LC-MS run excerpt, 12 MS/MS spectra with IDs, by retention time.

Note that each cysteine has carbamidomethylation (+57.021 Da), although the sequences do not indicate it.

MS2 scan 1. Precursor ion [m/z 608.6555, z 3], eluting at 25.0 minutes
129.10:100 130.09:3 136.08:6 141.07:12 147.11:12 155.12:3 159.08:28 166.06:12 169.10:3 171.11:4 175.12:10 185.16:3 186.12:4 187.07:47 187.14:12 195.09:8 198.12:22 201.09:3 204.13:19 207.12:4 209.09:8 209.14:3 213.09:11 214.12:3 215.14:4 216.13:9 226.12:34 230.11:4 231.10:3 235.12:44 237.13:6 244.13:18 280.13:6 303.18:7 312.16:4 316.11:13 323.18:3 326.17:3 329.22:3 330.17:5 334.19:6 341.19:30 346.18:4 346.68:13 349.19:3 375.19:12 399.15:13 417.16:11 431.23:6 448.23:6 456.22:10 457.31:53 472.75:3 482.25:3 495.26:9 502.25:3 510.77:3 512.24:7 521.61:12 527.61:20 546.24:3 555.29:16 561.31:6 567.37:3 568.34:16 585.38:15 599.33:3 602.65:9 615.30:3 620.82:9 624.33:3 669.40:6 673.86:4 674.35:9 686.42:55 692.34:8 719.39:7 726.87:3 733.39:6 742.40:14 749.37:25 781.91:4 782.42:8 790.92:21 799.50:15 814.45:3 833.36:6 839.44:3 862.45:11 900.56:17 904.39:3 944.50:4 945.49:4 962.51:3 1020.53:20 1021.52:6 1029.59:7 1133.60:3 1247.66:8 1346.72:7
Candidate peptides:
#1 N(deam)KPHVNIGTIGHVDHGK (95%)
Molecular formula: C79H126N26O24; Calculated mass: 1822.9438 Da
Fragment ions:
129.10,y1-H2O
226.12,b2-H2O
341.19,y3
749.37,y7
790.92,y15++
527.61,y15+++
1020.53,y10
204.13,y2
244.13,b2
555.29,y5
742.40,b14++
346.68,y6++
147.11,y1
375.19,y7++
862.45,y8
456.22,y4
216.13,a2
602.65,precursor-H2O+++
495.26,y14+++
1247.66,y12
692.34,y6
782.42,y15-NH3++
1346.72,y13
561.31,internal PHVNI
431.23,b8++
334.19,internal PHV
733.39,b14-H2O++
448.23,internal PHVN
673.86,y13++
346.18,b6++
944.50,b9-H2O
186.12,y2-H2O
781.91,y15-H2O++
945.49,b9-NH3
624.33,y12++
472.75,b9-H2O++
130.09,y1-NH3
839.44,b16++
1133.60,y11
962.51,b9
510.77,y10++
323.18,y3-H2O
502.25,y10-NH3++
482.25,y9++

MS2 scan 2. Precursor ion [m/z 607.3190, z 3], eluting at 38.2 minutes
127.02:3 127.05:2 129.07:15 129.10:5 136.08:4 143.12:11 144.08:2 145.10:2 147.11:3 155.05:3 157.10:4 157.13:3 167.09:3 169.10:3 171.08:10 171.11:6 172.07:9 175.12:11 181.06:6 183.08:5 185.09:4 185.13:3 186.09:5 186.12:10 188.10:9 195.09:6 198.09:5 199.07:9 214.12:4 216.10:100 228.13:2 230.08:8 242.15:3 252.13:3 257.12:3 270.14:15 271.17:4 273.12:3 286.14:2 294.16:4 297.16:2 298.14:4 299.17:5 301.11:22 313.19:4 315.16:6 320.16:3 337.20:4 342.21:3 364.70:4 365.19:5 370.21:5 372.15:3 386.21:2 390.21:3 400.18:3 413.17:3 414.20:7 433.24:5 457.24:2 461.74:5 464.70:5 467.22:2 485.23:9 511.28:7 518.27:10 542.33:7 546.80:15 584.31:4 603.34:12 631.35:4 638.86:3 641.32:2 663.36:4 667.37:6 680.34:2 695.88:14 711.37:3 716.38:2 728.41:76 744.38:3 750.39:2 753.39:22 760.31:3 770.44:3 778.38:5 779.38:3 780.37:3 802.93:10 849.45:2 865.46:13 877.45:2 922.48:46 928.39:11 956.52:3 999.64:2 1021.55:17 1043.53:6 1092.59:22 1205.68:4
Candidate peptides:
#1 TNVN(deam)GGAIAVGHPLGASGAR (90%)
Molecular formula: C76H126N26O26; Calculated mass: 1818.9337 Da
Fragment ions:
216.10,b2
728.41,y8
922.48,y10
753.39,y17++
1092.59,y12
301.11,internal N(deam)GGA
1021.55,y11
546.80,y12++
129.07,internal GA
695.88,y16++
865.46,y9
603.34,y13++
143.12,internal AV-CO
175.12,y1
802.93,y18++
186.12,internal NV-CO
518.27,y6
199.07,b2-NH3
188.10,a2
230.08,internal N(deam)GG
511.28,y11++
315.16,b3
171.11,internal AV
667.37,y15++
195.09,internal GH
461.74,y10++
198.09,b2-H2O
365.19,internal AVGH
129.10,internal VG-CO
186.09,internal GGA
433.24,y9++
299.17,internal GGAI
214.12,internal NV
157.10,internal VG
364.70,y8++
631.35,y7
298.14,b3-NH3
1205.68,y13
313.19,internal GAIA
294.16,internal VGH
167.09,internal GH-CO
638.86,y14++
413.17,b4-NH3
157.13,internal AI-CO
273.12,internal GASG
242.15,internal GAI
744.38,y17-H2O++
185.13,internal AI
390.21,y4
228.13,internal AVG
297.16,b3-H2O

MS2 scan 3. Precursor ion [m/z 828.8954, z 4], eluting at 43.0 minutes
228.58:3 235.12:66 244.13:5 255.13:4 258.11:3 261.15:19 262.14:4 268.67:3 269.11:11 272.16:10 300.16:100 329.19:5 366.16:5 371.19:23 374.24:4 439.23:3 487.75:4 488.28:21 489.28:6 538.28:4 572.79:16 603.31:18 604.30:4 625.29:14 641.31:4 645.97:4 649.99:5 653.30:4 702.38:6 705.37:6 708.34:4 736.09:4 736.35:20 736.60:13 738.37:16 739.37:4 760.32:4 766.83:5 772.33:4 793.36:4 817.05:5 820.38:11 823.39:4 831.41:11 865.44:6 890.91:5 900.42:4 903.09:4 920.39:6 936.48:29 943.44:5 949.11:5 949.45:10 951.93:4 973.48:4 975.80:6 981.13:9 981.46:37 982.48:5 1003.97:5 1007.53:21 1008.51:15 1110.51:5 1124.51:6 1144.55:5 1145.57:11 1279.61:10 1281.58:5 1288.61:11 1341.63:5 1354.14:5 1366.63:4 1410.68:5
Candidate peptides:
#1 DALAPHMSAETLEFHHDKHHAAYVN(deam)NLNK isolated at M+1 (85%)
#2 anything else (15%)
Molecular formula: C145H215N43O45S; Calculated mass: 3310.5578 Da
Fragment ions:
300.16,b3
235.12,internal PH
981.46,y25+++ isotope
936.48,y8
371.19,b4
1007.53,y9
488.28,y4
736.35,b7
261.15,y2
603.31,y5
572.79,y10++
831.41,y14++
269.11,internal HM
1288.61,y22++
1279.61,y22-H2O++
272.16,a3
981.13,y25+++
705.37,y12++
865.44,y7
1124.51,b11
702.38,y6
1144.55,y10
1354.14,y23++
366.16,internal PHM
244.13,y2-NH3
973.48,y16++
1366.63,b13
903.09,y23+++
823.39,b8
951.93,b17++
374.24,y3
641.31,y11++

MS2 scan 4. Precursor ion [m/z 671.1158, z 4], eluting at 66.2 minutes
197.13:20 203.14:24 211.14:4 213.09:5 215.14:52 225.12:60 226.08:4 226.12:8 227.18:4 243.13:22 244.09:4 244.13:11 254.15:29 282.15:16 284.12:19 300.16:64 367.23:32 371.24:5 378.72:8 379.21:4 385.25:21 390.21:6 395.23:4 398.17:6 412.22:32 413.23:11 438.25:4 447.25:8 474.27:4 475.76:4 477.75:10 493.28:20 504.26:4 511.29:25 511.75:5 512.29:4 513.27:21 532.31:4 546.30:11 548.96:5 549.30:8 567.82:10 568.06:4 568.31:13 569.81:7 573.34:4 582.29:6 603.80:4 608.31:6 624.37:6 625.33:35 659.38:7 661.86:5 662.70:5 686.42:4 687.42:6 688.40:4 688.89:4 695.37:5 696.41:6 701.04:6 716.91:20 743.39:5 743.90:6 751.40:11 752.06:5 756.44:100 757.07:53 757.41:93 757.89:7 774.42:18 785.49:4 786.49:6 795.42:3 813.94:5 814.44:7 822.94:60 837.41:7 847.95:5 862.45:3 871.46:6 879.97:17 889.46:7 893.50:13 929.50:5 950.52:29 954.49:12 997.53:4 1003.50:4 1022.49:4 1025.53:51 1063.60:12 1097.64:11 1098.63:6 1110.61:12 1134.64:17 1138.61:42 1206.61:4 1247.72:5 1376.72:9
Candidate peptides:
#1 ELGIPADKVNPN(deam)GGAIALGHPLGVSGAR (98%)
Molecular formula: C117H193N35O37; Calculated mass: 2680.4297 Da
Fragment ions:
756.44,y8
757.41,y24+++ isotope
300.16,b3
822.94,y18++
225.12,b2-H2O
757.07,y24+++
215.14,a2
625.33,b12++
367.23,internal PLGV
412.22,internal PADK
950.52,y10
243.13,b2
716.91,y16++
284.12,internal PAD
879.97,y19++
282.15,b3-H2O
893.50,y9
1063.60,y11
244.13,internal DK
546.30,y6
378.72,y8++
447.25,y9++
659.38,y7
814.44,y18-H2O++ isotope
871.46,y19-NH3++
624.37,y13++
701.04,y22+++
390.21,y4
398.17,internal PN(deam)GGA
813.94,y18-H2O++
213.09,internal PN(deam)
662.70,y21+++
548.96,y18+++
929.50,y20++
1247.72,y13
438.25,y9-H2O++
395.23,b4-H2O
532.31,y11++
475.76,y10++
211.14,internal IP

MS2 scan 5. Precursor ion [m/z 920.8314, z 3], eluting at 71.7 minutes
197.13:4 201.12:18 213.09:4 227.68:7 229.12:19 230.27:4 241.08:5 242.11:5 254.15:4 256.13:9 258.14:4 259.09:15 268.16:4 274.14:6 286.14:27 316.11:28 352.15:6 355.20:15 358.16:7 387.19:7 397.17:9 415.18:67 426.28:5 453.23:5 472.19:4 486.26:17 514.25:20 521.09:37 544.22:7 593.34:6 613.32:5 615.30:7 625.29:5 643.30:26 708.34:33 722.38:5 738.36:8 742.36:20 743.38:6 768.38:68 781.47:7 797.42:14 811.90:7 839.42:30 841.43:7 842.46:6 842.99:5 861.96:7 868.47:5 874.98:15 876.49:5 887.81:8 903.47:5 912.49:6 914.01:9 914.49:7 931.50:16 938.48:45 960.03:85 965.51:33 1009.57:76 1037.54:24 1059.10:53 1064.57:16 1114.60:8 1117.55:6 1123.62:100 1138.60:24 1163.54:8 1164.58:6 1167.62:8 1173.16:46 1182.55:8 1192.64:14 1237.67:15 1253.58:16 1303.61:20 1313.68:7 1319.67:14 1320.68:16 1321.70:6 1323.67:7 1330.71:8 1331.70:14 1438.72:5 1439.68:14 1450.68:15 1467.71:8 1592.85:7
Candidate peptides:
#1 VGEEVEVVGLRPTQKTVVTGVEMFR isolated at M+1 (99%)
Molecular formula: C121H203N33O38S; Calculated mass: 2758.4688 Da
Fragment ions:
1123.62,y20++
960.03,y17++
1009.57,y18++
415.18,b4
1059.10,y19++
1173.16,y21++
938.48,y8
839.42,y7
316.11,internal GEE
286.14,b3
643.30,b6
1138.60,y10
1037.54,y9
514.25,b5
742.36,b7
229.12,internal EV
201.12,internal TV
486.26,a5
874.98,y15++
1237.67,y22++
259.09,internal EE
397.17,b4-H2O
1114.60,y20-H2O++
1167.62,b11
1330.71,y24++
738.36,y6
358.16,internal EEV
861.96,b16++
1592.85,y14
387.19,a4
615.30,a6
841.43,b8
914.49,precursor-H2O+++
1321.70,y24-H2O++
868.47,y23+++
625.29,b6-H2O
426.28,internal VGLR
453.23,y3
241.08,internal EE-H2O
258.14,a3

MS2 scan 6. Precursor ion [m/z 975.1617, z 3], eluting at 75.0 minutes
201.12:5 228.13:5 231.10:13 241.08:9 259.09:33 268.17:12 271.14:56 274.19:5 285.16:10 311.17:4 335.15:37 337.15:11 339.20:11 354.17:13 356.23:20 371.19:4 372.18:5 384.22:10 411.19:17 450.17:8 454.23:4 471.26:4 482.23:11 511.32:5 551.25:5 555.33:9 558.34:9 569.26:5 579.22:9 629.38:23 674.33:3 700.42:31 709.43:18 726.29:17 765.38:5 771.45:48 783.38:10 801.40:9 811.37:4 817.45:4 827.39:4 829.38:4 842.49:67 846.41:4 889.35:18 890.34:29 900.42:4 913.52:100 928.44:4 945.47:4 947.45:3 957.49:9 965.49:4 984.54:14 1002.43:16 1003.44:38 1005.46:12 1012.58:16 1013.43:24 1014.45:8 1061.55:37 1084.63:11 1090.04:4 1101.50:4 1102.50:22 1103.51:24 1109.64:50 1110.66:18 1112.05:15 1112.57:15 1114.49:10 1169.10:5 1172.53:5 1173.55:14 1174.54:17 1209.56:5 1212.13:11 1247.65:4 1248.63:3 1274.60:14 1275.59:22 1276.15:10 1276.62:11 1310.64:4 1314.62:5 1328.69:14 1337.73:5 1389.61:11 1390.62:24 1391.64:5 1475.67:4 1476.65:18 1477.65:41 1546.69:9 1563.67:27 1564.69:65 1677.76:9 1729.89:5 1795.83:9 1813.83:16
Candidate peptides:
#1 EELGASLTPGTHGSTFGGNPVAAAAANAVVR isolated at M+1 (99%)
Molecular formula: C125H200N38O43; Calculated mass: 2921.4631 Da
Fragment ions:
913.52,y10
842.49,y9
1109.64,y12
771.45,y8
1061.55,y23++
259.09,b2
700.42,y7
1103.51,b24-NH3++
629.38,y6
356.23,y3-NH3
411.19,b4-H2O
1813.83,b19
1012.58,y11
231.10,a2
354.17,b3-H2O
268.17,internal PVA
339.20,internal PVAA
482.23,b5-H2O
1212.13,y26++
1276.15,y28++
384.22,internal NAVV
285.16,internal NAV
783.38,b8-H2O
1795.83,b19-H2O
801.40,b8
241.08,b2-H2O
555.33,y12++
558.34,y5
569.26,b6-H2O
274.19,y2
1729.89,y19
1337.73,y15
201.12,internal SL
372.18,b3
1247.65,y27++
371.19,internal ELGA
311.17,internal NPV
947.45,b20-NH3++

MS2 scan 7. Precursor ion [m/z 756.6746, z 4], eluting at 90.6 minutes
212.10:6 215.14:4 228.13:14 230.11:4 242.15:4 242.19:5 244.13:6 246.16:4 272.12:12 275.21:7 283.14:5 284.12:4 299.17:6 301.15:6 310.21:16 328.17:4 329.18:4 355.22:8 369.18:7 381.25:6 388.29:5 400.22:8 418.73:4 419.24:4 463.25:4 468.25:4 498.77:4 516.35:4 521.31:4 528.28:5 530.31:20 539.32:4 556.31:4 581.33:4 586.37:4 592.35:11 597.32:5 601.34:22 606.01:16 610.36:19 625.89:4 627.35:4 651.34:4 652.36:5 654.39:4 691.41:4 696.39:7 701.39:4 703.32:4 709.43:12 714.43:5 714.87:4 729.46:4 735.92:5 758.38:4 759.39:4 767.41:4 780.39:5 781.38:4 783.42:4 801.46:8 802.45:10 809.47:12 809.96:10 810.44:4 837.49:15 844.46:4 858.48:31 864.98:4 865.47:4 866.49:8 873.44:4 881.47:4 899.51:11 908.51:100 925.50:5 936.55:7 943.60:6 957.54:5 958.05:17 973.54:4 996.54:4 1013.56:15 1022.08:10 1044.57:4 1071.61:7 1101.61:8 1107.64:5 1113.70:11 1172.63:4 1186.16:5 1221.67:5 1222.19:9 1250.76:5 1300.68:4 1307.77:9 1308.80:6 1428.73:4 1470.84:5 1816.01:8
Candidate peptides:
#1 GDVPVIAGTAVQVPTFYGHGLTLNVQLKK isolated at M+1 (99%)
Molecular formula: C139H224N36O39; Calculated mass: 3021.6651 Da
Fragment ions:
908.51,y16++
958.05,y17++
606.01,y16+++
310.21,internal PVI
1013.56,y18-NH3++
228.13,internal VQ
272.12,b3
809.47,y14++
899.51,y16-H2O++
1113.70,y10
1022.08,y18++
1222.19,y23++ isotope
1307.77,y12
1816.01,y16
400.22,internal TAVQ
1071.61,y19++
369.18,b4
275.21,y2
244.13,a3
301.15,internal AGTA
943.60,y8
212.10,internal AGT-H2O
299.17,internal AVQ
381.25,internal PVIA
1186.16,y22++
1250.76,y11
242.19,internal LK
1221.67,y23++
735.92,y13++
388.29,y3
1470.84,y13
652.36,b7
468.25,b5
703.32,internal PTFYGH
329.18,internal TLN
729.46,y6
539.32,internal PVIAGT
516.35,y4
242.15,internal QL
810.44,b9
881.47,b10
581.33,b6
625.89,y11++
215.14,internal LT
230.11,internal AGT
654.39,y12++

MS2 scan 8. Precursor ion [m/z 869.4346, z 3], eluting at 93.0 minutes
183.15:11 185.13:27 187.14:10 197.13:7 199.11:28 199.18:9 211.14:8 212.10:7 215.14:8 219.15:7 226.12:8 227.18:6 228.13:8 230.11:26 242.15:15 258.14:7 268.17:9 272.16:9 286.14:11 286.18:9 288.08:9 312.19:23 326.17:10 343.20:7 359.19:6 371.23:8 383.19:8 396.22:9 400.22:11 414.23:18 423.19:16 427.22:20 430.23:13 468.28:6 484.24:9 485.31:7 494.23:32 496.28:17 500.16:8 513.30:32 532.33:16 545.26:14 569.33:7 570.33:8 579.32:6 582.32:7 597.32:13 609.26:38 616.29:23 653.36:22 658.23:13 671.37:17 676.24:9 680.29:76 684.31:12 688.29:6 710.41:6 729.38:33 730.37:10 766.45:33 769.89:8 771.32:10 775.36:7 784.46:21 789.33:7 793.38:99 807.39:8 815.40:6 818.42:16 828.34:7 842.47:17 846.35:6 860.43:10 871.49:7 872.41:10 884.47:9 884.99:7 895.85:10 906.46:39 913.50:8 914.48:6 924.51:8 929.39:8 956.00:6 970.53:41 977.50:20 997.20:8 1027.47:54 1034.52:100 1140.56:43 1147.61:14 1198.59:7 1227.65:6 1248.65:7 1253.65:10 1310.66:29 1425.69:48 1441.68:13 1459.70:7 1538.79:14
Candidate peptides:
#1 AITQVGTISAN(deam)GDETIGAIIADAM(ox)EK (90%)
Molecular formula: C109H184N28O43S; Calculated mass: 2605.2793 Da
Fragment ions:
1034.52,y10
793.38,y7
680.29,y6
970.53,y10-CH4SO
906.46,y8
609.26,y5
729.38,y7-CH4SO
766.45,b8-H2O
494.23,y4
513.30,b5
185.13,b2
230.11,internal TQ
616.29,y6-CH4SO
653.36,b7-H2O
784.46,b8
977.50,y9
414.23,b4
496.28,b5-NH3
842.47,y8-CH4SO
671.37,b7
423.19,y3
242.15,internal IGA
545.26,y5-CH4SO
1147.61,y11
430.23,y4-CH4SO
1441.68,b15-H2O
187.14,internal IT-CO
396.22,b4-H2O
199.18,internal II-CO
286.18,b3
268.17,b3-H2O
272.16,internal GTI
288.08,internal N(deam)GD
924.51,b10-H2O
913.50,y9-CH4SO
570.33,b6
228.13,internal QV
215.14,internal IT
485.31,a5
1248.65,y12
343.20,internal ITQ
197.13,internal IT-H2O
258.14,y2-H2O
871.49,b9
1459.70,b15
212.10,internal TQ-H2O
227.18,internal II
359.19,y3-CH4SO

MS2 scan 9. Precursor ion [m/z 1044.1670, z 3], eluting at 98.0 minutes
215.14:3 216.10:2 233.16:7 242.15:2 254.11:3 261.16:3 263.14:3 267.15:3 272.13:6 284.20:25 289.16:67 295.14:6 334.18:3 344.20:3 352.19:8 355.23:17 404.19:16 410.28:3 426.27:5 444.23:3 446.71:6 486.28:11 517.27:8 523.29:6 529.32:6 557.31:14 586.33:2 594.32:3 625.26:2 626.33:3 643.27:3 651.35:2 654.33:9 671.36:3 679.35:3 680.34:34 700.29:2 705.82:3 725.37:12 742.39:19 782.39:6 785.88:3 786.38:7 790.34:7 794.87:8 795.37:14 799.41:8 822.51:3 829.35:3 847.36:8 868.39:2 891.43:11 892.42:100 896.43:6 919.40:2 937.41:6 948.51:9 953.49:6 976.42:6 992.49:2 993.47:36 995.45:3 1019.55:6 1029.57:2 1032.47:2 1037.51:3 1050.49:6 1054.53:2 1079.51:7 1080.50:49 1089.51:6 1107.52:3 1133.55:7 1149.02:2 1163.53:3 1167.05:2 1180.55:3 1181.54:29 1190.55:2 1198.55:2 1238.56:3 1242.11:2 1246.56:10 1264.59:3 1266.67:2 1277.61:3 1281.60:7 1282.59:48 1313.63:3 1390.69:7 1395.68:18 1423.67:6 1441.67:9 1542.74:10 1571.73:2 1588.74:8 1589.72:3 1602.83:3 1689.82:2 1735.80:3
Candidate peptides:
#1 GLLAMANAGPGTNGSQFFITTSTPDYLN(deam)NR isolated at M+1 (90%)
Molecular formula: C136H209N37O46S; Calculated mass: 3128.4873 Da
Fragment ions:
892.42,y7
289.16,y2
1080.50,y9
1282.59,y11
993.47,y8
680.34,y5
1181.54,y10
284.20,b3
742.39,b8
1395.68,y12
355.23,b4
404.19,y3
795.37,y6
557.31,b6
725.37,b8-NH3
486.28,b5
1542.74,y13
654.33,b7-NH3
799.41,b9
517.27,y4
233.16,internal FI-CO
1423.67,y27++
446.71,y7++
272.13,y2-NH3
529.32,a6
953.49,b11
782.39,b9-NH3
295.14,internal FF
267.15,internal FF-CO
215.14,internal IT
671.36,b7
1037.51,b12-NH3
1264.59,y11-H2O
261.16,internal FI
1163.53,y10-H2O
1054.53,b12
216.10,internal TN
1689.82,y14

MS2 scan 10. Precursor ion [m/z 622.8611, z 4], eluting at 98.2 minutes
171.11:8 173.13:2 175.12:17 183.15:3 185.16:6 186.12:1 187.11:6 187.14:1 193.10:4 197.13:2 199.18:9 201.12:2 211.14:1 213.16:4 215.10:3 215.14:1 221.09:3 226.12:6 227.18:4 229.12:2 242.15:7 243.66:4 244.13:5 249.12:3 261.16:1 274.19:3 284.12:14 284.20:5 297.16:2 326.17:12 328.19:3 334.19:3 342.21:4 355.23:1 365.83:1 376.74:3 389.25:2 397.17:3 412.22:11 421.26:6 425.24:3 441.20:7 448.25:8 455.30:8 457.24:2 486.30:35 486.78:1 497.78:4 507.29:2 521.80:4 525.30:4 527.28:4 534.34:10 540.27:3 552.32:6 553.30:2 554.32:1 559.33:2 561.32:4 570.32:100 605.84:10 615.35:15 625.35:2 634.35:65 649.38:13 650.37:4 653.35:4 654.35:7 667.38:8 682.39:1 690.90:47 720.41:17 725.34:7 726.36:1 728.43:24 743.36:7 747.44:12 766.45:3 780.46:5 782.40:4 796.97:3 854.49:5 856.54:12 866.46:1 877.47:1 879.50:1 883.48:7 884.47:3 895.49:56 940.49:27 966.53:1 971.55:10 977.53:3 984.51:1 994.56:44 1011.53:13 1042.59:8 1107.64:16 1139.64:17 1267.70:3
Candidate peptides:
#1 KNVIDPLDVILGAPADKLEPTLR isolated at M+1 (99%)
Molecular formula: C112H191N29O34; Calculated mass: 2486.4108 Da
Fragment ions:
570.32,b5
634.35,y12++
895.49,b8
690.90,y13++
994.56,b9
486.30,y4
728.43,y6
175.12,y1
1139.64,y10
1107.64,b10
615.35,y5
284.12,internal PAD
326.17,internal IDP
856.54,y7
747.44,y14++
412.22,internal PADK
971.55,y8
605.84,y11++
199.18,internal IL-CO
1042.59,y9
171.11,internal LG
667.38,b6
448.25,b8++
455.30,b4
654.35,internal PADKLE
441.20,internal DPLD
242.15,internal LGA
187.11,internal DV-CO
552.32,b5-H2O
185.16,internal VI-CO
226.12,b2-NH3
284.20,internal ILG
854.49,y16++
780.46,b7
244.13,internal DK
521.80,y9++
561.32,y10-H2O++
213.16,internal VI
525.30,internal PADKL
243.66,y4++
497.78,b9++
227.18,internal IL
342.21,b3
328.19,internal VID
1267.70,y12
183.15,internal PL-CO
977.53,b9-NH3
334.19,b6++
796.97,y15++
215.10,internal DV
425.24,internal VIDP
197.13,internal TL-H2O
389.25,y3
229.12,internal ID
553.30,b5-NH3
297.16,internal GAPA
201.12,internal ID-CO
625.35,y12-H2O++
554.32,b10++
355.23,internal ILGA
211.14,internal PL
215.14,internal TL
186.12,y3-H2O++
682.39,y13-NH3++
877.47,b8-H2O
187.14,internal TL-CO

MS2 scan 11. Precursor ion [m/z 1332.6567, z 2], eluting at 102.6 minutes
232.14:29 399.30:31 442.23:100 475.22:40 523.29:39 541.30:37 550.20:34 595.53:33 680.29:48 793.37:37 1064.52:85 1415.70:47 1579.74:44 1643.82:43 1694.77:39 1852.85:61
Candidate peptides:
#1 EIAQVGTISAN(deam)GDETIGTIIADAM(ox)EK (90%)
Molecular formula: C111H186N28O45S; Calculated mass: 2663.2848 Da
Fragment ions:
442.23,b4
1064.52,y10
1852.85,y18
680.29,y6
1579.74,y15
1694.77,y16
523.29,b5-H2O
793.37,y7
541.30,b5

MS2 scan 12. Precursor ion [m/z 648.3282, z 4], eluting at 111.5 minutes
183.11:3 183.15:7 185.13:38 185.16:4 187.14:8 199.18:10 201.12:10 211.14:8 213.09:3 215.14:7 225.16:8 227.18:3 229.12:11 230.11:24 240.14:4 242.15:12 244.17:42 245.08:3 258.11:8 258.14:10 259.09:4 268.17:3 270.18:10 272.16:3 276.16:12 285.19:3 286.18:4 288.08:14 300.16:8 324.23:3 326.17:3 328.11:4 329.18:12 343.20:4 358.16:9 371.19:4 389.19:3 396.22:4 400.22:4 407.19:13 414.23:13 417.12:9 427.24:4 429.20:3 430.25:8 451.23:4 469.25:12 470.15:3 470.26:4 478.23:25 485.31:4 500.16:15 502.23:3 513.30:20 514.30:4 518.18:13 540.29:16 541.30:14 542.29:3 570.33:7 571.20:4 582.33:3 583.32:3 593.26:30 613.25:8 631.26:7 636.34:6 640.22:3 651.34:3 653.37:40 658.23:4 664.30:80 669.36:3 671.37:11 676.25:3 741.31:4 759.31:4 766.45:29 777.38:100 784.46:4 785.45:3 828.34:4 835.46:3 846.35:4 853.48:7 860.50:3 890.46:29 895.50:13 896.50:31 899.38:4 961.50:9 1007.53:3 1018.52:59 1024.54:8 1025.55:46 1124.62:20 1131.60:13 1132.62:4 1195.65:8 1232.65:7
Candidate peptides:
#1 AITQVGTISAN(deam)GDETIGAIIADAMEK (90%)
Molecular formula: C109H184N28O42S; Calculated mass: 2589.2844 Da
Fragment ions:
777.38,y7
664.30,y6
1018.52,y10
653.37,b7-H2O
185.13,b2
593.26,y5
890.46,y8
766.45,b8-H2O
478.23,y4
230.11,internal TQ
513.30,b5
288.08,internal N(deam)GD
414.23,b4
407.19,y3
1131.60,y11
242.15,internal IGA
276.16,y2
329.18,internal TQV
671.37,b7
199.18,internal II-CO
258.14,y2-H2O
201.12,internal IS
961.50,y9
417.12,internal N(deam)GDE
187.14,internal IT-CO
258.11,internal ADA
300.16,internal IAD
853.48,b9-H2O
1232.65,y12
215.14,internal IT
570.33,b6
784.46,b8
286.18,b3
396.22,b4-H2O
343.20,internal ITQ
485.31,a5
371.19,internal IADA
272.16,internal GTI
183.11,internal IS-H2O
268.17,b3-H2O
389.19,y7++
227.18,internal II
245.08,internal DE

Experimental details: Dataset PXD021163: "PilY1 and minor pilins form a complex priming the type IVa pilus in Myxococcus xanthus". The sample derives from Myxococcus xanthus DK 1622. The study asks how PilY1 and four minor pilins contribute to type IVa pilus extension in Myxococcus xanthus. Label-free proteomics was used on whole-cell extracts of cells grown on CTT agar and on pull-downs of tagged PilY1.3 or PilW3 against tagged GFP controls, to find interaction partners within the pilus machine. Sample details: strain: DK1622 derivative. The protease used was trypsin. Which instrument? Q Exactive.